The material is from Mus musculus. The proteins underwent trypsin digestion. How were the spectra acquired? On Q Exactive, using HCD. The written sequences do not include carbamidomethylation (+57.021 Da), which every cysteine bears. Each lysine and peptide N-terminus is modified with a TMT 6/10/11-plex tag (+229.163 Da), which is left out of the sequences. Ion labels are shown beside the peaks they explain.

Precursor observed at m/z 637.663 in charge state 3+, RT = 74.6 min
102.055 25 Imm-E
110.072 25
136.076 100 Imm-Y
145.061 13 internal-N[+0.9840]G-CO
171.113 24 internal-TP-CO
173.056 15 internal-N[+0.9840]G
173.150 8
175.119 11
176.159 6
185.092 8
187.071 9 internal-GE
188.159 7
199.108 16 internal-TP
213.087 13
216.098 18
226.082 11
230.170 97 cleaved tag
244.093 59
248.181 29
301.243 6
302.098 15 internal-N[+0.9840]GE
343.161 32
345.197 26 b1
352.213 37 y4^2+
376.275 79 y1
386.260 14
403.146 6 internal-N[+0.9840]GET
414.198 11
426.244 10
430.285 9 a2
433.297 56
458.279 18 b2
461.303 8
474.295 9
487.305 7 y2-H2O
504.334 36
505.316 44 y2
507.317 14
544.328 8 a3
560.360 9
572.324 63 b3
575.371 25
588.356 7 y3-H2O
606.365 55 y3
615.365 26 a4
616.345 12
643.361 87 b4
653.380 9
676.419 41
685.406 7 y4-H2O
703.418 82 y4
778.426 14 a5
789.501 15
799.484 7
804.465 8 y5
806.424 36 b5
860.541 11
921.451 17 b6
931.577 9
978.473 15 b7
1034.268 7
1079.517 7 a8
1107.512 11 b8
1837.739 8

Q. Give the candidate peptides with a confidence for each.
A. {"DINAYN[+0.9840]GETPTEK": 0.99}